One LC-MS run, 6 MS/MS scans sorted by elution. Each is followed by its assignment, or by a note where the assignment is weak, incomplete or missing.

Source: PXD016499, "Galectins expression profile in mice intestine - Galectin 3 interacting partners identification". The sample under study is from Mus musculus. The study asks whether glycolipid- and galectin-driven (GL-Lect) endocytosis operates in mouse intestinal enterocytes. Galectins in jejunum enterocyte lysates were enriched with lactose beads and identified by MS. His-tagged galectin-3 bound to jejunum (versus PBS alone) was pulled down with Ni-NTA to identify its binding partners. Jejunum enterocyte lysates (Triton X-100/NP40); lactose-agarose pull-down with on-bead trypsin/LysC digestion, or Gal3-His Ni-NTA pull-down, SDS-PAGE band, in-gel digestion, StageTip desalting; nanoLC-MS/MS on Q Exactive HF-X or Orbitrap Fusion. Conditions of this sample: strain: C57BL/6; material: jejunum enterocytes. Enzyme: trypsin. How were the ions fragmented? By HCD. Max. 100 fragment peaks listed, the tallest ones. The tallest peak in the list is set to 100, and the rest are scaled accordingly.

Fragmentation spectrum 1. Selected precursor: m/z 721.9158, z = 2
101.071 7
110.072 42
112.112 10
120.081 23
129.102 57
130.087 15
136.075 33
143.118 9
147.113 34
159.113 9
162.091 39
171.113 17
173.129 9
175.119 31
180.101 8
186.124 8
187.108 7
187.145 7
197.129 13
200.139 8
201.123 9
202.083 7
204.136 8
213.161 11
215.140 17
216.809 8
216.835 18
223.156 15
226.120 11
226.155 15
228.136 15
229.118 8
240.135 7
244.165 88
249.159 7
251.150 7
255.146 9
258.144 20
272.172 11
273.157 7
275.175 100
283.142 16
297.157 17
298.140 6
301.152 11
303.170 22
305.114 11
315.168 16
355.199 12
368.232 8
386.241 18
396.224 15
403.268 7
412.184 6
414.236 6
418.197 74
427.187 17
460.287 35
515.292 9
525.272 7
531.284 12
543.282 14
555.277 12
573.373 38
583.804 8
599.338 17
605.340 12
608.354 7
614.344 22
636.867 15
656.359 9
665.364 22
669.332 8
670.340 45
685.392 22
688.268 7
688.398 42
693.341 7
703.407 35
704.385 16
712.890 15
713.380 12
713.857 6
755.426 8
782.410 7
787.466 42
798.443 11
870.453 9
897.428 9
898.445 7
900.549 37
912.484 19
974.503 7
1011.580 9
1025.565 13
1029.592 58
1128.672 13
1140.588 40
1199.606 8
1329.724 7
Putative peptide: LGGSVELVDIGKQK (99%)
Mods: none
Protein: Cytosolic non-specific dipeptidase (Cndp2, Q9D1A2)
Taxon: Mus musculus
Fragment ions: imm Q at 101.07; y1-H2O at 129.10; y1-NH3 at 130.09; a2 at 143.12; y1 at 147.11; b2 at 171.11; a3 at 200.14; int GGS at 202.08; b3 at 228.14; y2-NH3 at 258.14; y2 at 275.18; b4-H2O at 297.16; int GGSV at 301.15; b4 at 315.17; y3-NH3 at 386.24; b5-H2O at 396.22; y3 at 403.27; b5 at 414.24; y4 at 460.29; y9²⁺ at 515.29; b6-H2O at 525.27; b6 at 543.28; y5 at 573.37; y11-H2O²⁺ at 599.34; y11²⁺ at 608.35; y12²⁺ at 636.87; b7 at 656.36; y13²⁺ at 665.36; y6 at 688.40; b8 at 755.43; y7 at 787.47; b9 at 870.45; y8 at 900.55; y9-H2O at 1011.58; y9 at 1029.59; y10 at 1128.67; y13 at 1329.72

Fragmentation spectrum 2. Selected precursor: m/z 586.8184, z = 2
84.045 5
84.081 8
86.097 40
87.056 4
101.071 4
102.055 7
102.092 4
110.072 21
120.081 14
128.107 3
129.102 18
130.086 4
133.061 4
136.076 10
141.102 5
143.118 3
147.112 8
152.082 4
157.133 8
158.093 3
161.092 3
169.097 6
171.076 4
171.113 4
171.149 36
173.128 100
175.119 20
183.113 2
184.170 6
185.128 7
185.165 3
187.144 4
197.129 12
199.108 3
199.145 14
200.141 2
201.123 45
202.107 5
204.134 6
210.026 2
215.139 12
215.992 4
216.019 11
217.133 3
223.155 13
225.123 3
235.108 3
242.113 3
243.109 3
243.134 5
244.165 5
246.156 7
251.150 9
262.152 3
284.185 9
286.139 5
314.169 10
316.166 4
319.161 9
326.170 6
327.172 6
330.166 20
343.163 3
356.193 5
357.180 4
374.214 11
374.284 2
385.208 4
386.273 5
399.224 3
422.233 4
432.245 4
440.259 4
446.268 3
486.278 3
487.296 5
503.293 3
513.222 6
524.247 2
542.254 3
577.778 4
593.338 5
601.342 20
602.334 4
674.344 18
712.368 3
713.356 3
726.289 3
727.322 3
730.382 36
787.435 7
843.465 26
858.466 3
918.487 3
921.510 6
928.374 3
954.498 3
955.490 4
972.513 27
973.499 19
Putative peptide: SIEIENLQAR (99%)
Mods: none
Protein: Rab11 family-interacting protein 3 (Rab11fip3, Q8CHD8)
Taxon: Mus musculus
Fragment ions: imm E-H2O at 84.05; imm L/I at 86.10; imm N at 87.06; imm Q at 101.07; imm E at 102.06; y1-NH3 at 158.09; a2 at 173.13; y1 at 175.12; b2-H2O at 183.11; b2 at 201.12; int IE-CO at 215.14; int IE-H2O at 225.12; int IE at 243.13; y2 at 246.16; b3 at 330.17; int NLQ at 356.19; y6-NH3²⁺ at 357.18; y3 at 374.21; y7²⁺ at 422.23; y4 at 487.30; y5 at 601.34; y6-H2O at 712.37; y6-NH3 at 713.36; y6 at 730.38; y7 at 843.47; y8-H2O at 954.50; y8-NH3 at 955.49; y8 at 972.51

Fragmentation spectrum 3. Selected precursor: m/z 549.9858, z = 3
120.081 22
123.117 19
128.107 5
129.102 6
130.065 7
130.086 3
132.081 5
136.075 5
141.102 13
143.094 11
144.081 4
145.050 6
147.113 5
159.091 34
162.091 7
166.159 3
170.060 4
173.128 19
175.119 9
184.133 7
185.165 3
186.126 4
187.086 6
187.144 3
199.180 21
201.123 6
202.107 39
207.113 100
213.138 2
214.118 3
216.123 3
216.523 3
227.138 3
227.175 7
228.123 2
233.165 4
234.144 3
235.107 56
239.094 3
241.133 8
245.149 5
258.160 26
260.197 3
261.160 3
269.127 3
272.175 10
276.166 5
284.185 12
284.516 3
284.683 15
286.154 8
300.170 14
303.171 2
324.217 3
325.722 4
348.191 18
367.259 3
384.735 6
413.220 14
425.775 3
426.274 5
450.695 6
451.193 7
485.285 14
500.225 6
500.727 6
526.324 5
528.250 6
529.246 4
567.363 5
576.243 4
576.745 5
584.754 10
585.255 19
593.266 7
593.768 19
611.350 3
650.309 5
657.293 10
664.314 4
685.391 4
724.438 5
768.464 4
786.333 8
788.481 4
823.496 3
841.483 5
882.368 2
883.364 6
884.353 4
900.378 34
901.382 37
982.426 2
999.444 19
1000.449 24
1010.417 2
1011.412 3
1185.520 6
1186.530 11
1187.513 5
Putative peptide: TVSGVNGPLVILDHVK (55%)
Fragment ions: y1-H2O at 129.10; y1-NH3 at 130.09; y1 at 147.11; a2 at 173.13; b2 at 201.12; y5 at 611.35; y6 at 724.44; y7 at 823.50
Looks chimeric with: SFLIWVNEEDHTR/3 at m/z 549.27, with y1 at 175.12; b2 at 235.11; y2 at 276.17; b3 at 348.19; y4 at 528.25; y5 at 657.29; y6 at 786.33; y7 at 900.38; y8 at 999.44; y9 at 1185.52

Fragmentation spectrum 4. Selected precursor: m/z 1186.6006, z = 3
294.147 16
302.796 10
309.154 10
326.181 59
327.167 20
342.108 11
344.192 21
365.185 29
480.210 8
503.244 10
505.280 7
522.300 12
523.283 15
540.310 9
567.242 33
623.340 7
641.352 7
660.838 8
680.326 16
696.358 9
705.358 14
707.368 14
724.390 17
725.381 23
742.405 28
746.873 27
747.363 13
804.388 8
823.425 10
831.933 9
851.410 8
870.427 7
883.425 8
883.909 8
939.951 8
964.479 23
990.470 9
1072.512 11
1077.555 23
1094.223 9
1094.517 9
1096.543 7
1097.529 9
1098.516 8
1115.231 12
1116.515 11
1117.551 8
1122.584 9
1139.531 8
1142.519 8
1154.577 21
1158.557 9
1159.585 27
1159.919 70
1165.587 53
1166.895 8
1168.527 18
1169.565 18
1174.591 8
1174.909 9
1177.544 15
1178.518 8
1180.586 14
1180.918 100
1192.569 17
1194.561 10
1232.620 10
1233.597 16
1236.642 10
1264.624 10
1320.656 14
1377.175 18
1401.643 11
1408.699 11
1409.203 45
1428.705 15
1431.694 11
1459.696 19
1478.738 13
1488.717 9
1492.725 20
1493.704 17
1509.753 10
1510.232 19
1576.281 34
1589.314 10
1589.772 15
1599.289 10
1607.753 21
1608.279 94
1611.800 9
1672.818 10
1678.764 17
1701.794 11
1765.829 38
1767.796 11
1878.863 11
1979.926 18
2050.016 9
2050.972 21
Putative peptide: QSKPVTTPEEIAQVATISANGDKDIGNIISDAM[Oxidation]K (99%)
Mods: oxidation on M33
Protein: 60 kDa heat shock protein, mitochondrial (Hspd1, P63038)
Taxon: Mus musculus
Fragment ions: y2 at 294.15; b3-H2O at 326.18; b3-NH3 at 327.17; b3 at 344.19; y3 at 365.19; y4 at 480.21; y5-CH4SO at 503.24; b5-H2O at 522.30; b5-NH3 at 523.28; b5 at 540.31; y5 at 567.24; b6-H2O at 623.34; b6 at 641.35; y12²⁺ at 660.84; y6 at 680.33; b13-H2O²⁺ at 696.36; b13²⁺ at 705.36; b7-H2O at 724.39; b7-NH3 at 725.38; b7 at 742.41; y14²⁺ at 746.87; b16-H2O²⁺ at 831.93; y9 at 964.48; y10 at 1077.56; b10 at 1097.53; y23-H2O²⁺ at 1165.59; y23²⁺ at 1174.59; precursor-H2O³⁺ at 1180.59; precursor-NH3³⁺ at 1180.92; y11 at 1192.57; b24-NH3²⁺ at 1232.62; b12-NH3 at 1264.62; y27²⁺ at 1408.70; y14 at 1492.73; y29²⁺ at 1509.75; y15-NH3 at 1589.77; y31-NH3²⁺ at 1599.29; y20 at 2050.02

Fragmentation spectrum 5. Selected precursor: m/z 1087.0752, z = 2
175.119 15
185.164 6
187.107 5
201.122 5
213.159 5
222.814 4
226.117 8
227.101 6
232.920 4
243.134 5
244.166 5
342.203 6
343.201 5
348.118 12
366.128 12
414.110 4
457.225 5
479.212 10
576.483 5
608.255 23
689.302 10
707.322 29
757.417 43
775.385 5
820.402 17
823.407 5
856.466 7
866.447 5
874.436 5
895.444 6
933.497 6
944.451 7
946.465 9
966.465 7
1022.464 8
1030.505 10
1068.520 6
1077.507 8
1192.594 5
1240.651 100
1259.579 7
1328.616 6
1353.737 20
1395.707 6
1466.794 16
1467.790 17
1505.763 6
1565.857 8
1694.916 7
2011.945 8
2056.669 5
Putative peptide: DSYIEVLLPLGTDPELRDK (90%)
Mods: none
Fragment ions: int VL-CO at 185.16; int VL at 213.16; int PE at 227.10; int IE at 243.13; int IEV at 342.20; b3-H2O at 348.12; b3 at 366.13; b4 at 479.21; b5 at 608.26; b6-H2O at 689.30; b6 at 707.32; y6 at 757.42; b7 at 820.40; b8 at 933.50; y9 at 1030.51; y11 at 1240.65; y12 at 1353.74; y13 at 1466.79; y13 isotope at 1467.79; y15 at 1694.92

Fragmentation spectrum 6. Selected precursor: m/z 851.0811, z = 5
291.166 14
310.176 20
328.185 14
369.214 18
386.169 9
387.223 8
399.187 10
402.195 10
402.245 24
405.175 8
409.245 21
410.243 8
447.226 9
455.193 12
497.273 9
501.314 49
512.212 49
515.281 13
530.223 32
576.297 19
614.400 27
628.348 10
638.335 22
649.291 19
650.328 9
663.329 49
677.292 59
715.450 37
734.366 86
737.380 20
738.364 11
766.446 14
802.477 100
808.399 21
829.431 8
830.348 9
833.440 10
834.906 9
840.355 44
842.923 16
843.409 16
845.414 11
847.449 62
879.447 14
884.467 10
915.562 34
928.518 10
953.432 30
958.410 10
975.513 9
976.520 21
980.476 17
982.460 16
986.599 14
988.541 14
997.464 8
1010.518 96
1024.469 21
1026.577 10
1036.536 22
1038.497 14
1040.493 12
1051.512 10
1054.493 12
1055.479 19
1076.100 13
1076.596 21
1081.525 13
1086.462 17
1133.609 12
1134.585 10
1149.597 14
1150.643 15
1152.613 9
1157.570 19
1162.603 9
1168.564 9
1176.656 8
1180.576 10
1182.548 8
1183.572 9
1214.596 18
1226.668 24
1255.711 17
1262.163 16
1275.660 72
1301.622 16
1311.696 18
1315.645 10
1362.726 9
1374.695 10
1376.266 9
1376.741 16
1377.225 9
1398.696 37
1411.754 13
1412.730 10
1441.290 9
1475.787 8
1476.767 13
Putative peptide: ISSVQSIVPALEIANAHRKPLVIIAEDVDGEALSTLVLNR (60%)
Fragment ions: b4-H2O at 369.21; b4 at 387.22; y3 at 402.25; b5-H2O at 497.27; y4 at 501.31; b5 at 515.28; y5 at 614.40; y6 at 715.45; y7 at 802.48; y16-NH3²⁺ at 842.92; y8 at 915.56; y9 at 986.60; b33³⁺ at 1150.64